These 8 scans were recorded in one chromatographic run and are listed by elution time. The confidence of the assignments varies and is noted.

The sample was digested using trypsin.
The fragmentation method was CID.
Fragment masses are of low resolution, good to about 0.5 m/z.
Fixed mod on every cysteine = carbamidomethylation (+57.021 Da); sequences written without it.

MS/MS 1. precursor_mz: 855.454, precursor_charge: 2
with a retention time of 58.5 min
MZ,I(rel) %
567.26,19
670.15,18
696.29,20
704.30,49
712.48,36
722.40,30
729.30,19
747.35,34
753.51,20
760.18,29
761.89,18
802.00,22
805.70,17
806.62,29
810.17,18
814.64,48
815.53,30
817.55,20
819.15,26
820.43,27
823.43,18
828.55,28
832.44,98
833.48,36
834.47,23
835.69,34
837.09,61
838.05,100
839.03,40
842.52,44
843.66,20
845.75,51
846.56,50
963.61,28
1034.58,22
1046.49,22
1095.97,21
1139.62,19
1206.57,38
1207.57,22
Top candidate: GVYAIGDAIPGPMLAHK (90%)
Labelled peaks:
696.29 → y6
729.30 → b8-H2O
747.35 → b8
753.51 → y7
842.52 → b9-H2O
843.66 → b9-H2O isotope
963.61 → y9
1034.58 → y10
1206.57 → y12
1207.57 → y12 isotope

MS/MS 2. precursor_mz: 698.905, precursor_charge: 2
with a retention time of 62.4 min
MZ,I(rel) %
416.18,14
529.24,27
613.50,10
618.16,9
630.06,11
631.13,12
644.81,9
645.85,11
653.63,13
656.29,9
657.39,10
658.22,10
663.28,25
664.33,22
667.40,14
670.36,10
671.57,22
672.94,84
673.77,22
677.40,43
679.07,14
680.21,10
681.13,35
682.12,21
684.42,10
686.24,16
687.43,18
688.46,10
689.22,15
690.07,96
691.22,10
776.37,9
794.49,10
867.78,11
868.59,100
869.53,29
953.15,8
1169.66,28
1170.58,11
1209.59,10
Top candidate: INSDVPLTLSLPK (90%)
Labelled peaks:
529.24 → b5
690.07 → parent-H2O++
868.59 → y8
869.53 → y8 isotope
1169.66 → y11
1170.58 → y11 isotope

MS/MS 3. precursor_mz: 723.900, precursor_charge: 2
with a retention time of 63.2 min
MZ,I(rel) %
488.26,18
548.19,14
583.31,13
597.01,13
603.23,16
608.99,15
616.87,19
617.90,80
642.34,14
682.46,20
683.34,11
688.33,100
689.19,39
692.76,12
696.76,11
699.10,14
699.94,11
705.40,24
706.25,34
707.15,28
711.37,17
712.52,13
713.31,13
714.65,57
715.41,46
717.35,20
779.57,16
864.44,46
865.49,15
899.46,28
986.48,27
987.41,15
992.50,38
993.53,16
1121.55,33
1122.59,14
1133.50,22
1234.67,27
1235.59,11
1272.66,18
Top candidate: LVLEQFNDTLVR (99%)
Labelled peaks:
488.26 → y4
583.31 → b5
603.23 → y5
617.90 → y10++
713.31 → b6-NH3
714.65 → parent-H2O++
717.35 → y6
864.44 → y7
865.49 → y7 isotope
992.50 → y8
993.53 → y8 isotope
1121.55 → y9
1122.59 → y9 isotope
1234.67 → y10
1235.59 → y10 isotope
1272.66 → b11

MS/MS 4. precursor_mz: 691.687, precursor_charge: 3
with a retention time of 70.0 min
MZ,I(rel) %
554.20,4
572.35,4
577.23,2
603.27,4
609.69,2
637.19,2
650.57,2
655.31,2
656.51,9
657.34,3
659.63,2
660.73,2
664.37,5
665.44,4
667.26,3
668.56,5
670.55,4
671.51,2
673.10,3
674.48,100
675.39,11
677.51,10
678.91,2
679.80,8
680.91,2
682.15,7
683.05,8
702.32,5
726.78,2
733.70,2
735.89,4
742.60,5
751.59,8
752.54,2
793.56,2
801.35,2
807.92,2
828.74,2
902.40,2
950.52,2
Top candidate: ETVEIPATENSTVVWELR (90%)
Labelled peaks:
554.20 → b5-H2O
572.35 → b5
603.27 → y4
667.26 → y11++
677.51 → b13-H2O++
702.32 → y5
751.59 → y13++
801.35 → y6
807.92 → y14++
902.40 → y7

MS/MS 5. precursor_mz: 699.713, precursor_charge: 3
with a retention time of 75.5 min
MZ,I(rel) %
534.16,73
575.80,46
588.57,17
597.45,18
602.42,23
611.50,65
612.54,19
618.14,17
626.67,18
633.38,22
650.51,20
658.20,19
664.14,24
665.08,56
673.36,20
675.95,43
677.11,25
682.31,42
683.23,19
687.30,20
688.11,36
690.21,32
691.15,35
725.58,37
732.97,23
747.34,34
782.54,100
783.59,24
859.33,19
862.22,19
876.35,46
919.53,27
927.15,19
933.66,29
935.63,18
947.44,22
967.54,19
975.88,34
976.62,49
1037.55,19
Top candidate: KVPEIEIIDIAENVCNLK (99%)
Labelled peaks:
534.16 → y4
575.80 → b10++
588.57 → y10++
602.42 → b11-H2O++
611.50 → b11++
633.38 → y5
675.95 → b12++
732.97 → b13++
747.34 → y6
782.54 → b14++
859.33 → y7-NH3
876.35 → y7
919.53 → b16++
935.63 → y16++
947.44 → y8
975.88 → b17++
1037.55 → b9

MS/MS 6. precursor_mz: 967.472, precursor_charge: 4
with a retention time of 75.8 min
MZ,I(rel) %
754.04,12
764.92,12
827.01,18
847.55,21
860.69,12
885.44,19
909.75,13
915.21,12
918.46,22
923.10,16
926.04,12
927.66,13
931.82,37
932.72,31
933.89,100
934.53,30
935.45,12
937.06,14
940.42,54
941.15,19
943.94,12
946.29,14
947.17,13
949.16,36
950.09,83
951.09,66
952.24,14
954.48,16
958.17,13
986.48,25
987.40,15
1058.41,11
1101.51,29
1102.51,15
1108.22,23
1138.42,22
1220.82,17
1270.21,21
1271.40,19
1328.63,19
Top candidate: VPIPNTNTQGAQSDNDPNNTTIFVGGLDPNVTEDALK (60%)
Labelled peaks:
986.48 → y9
987.40 → y9 isotope
1101.51 → y10
1102.51 → y10 isotope
1108.22 → y21++
1220.82 → b23++
1270.21 → b24++
1328.63 → y13

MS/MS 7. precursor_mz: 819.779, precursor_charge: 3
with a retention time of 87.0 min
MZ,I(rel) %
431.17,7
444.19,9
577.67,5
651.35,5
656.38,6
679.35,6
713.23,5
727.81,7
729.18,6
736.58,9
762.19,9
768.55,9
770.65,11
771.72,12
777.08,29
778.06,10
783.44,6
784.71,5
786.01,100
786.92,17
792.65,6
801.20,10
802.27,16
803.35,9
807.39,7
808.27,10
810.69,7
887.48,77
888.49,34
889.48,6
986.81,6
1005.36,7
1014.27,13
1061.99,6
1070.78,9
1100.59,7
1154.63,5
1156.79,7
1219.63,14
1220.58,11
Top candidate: KELDGLLSDDSLANVPFLVLGNK (90%)
Labelled peaks:
431.17 → y4
444.19 → y8++
656.38 → b6
679.35 → b13++
736.58 → b14++
777.08 → b15-H2O++
786.01 → b15++
801.20 → y15++
887.48 → y8
888.49 → y8 isotope
1014.27 → b19++
1070.78 → b20++
1154.63 → y11-NH3

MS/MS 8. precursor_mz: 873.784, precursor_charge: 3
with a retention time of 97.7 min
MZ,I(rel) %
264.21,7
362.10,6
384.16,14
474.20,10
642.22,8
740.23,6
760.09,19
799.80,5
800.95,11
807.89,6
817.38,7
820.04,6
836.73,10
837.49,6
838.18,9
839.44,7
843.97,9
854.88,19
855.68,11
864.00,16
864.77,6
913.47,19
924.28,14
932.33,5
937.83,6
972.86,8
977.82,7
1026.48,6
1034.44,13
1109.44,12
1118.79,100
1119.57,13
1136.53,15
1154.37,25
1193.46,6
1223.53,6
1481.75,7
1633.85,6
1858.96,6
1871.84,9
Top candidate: (ac)-AAQAPAIEVPTDAELLQAQADLWR (90%)
Labelled peaks:
384.16 → b4
474.20 → y3
642.22 → y5-H2O
760.09 → b15++
807.89 → b16-H2O++
817.38 → b16++
854.88 → y15-H2O++
864.00 → y15++
913.47 → y16++
977.82 → y17++
1034.44 → y18++
1109.44 → y20-H2O++
1118.79 → y20++
1154.37 → y21++
1223.53 → b23++